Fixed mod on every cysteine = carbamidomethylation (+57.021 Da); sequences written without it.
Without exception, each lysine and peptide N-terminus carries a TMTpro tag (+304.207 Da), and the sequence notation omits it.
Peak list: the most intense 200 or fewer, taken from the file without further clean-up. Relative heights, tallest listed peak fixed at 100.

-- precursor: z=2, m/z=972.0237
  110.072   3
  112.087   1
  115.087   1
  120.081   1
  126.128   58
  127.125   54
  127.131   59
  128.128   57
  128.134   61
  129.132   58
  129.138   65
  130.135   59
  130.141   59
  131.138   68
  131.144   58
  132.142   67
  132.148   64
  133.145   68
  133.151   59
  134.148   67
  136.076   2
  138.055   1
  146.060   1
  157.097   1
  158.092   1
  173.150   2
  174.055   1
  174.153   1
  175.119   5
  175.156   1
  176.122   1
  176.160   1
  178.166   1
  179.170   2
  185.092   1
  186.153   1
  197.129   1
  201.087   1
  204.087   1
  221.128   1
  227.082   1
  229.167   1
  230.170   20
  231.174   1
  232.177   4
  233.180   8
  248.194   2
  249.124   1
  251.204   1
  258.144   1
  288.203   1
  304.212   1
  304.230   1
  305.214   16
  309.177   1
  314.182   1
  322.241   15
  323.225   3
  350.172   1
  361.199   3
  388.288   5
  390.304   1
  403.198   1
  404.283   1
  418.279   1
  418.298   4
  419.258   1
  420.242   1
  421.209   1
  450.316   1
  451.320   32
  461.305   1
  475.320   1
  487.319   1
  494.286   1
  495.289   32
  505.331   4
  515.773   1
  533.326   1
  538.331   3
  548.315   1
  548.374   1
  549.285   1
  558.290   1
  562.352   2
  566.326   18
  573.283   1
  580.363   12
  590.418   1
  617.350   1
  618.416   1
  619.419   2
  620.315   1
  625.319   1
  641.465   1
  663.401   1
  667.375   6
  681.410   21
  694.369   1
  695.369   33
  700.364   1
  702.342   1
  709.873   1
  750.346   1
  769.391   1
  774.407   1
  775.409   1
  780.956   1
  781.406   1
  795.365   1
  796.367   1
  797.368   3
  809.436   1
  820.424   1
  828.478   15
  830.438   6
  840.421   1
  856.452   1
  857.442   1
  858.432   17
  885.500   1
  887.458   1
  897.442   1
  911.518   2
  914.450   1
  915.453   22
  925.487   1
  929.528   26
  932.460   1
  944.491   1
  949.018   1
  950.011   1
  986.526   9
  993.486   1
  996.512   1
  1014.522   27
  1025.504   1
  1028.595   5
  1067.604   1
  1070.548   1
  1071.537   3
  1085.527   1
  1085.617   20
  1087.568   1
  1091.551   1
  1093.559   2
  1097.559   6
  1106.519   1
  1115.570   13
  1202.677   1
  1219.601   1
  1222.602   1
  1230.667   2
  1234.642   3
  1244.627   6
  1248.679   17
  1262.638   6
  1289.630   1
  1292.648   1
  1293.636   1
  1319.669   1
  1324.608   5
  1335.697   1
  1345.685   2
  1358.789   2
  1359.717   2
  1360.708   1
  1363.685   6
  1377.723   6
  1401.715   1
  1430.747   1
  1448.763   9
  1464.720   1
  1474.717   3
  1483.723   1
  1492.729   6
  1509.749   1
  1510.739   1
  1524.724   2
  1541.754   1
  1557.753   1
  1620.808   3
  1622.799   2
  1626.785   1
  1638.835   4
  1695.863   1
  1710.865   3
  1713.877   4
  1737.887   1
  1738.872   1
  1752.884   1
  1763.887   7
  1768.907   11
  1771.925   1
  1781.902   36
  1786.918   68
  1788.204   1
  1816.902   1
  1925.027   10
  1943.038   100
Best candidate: W(+3.99)AEYGVTFTEK
P(correct): 0.90
Alternative assignments: none close
Chemical formula: C78[13C]14H137N15[15N]4O26 | Calculated monoisotopic mass: 1942.0333 Da | Share of listed intensity explained: 82% | Protein's organism: Python bivittatus | Measured neutral mass: 1942.033 Da | Order not fixed by the main ion series: none
Peak annotations: 120.081: immonium F; 126.128: reporter ion; 127.125: reporter ion; 127.131: reporter ion; 128.128: reporter ion; 128.134: reporter ion; 129.132: reporter ion; 129.138: reporter ion; 130.135: reporter ion; 130.141: reporter ion; 131.138: reporter ion; 131.144: reporter ion; 132.142: reporter ion; 132.148: reporter ion; 133.145: reporter ion; 133.151: reporter ion; 134.148: reporter ion; 136.076: immonium Y; 157.097: int GV; 201.087: int AE; 221.128: int TF-CO; 249.124: int TF; 258.144: int GVT; 305.214: tag ion; 350.172: int TFT; 421.209: int YGVT; 451.320: y1; 495.289: b1; 538.331: a2; 548.315: b2-H2O; 562.352: y2-H2O; 566.326: b2; 580.363: y2; 663.401: y3-H2O; 667.375: a3; 681.410: y3; 695.369: b3; 828.478: y4; 830.438: a4; 840.421: b4-H2O; 858.432: b4; 887.458: a5; 897.442: b5-H2O; 911.518: y5-H2O; 915.453: b5; 929.528: y5; 986.526: a6; 996.512: b6-H2O; 1014.522: b6; 1028.595: y6; 1067.604: y7-H2O; 1085.617: y7; 1087.568: a7; 1097.559: b7-H2O; 1115.570: b7; 1230.667: y8-H2O; 1234.642: a8; 1244.627: b8-H2O; 1248.679: y8; 1262.638: b8; 1335.697: a9; 1345.685: b9-H2O; 1359.717: y9-H2O; 1363.685: b9; 1377.723: y9; 1430.747: y10-H2O; 1448.763: y10; 1474.717: b10-H2O; 1492.729: b10; 1943.038: parent

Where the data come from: organism=Python bivittatus. Sample details: material: heart ventricle tissue; mixed: pooled feeding timepoints (TMT multiplex). Proteins were subjected to digestion with trypsin. Tandem mass spectra were obtained on Q Exactive HF-X. Fragments with a clear isotope pattern were recalculated as singly charged ions.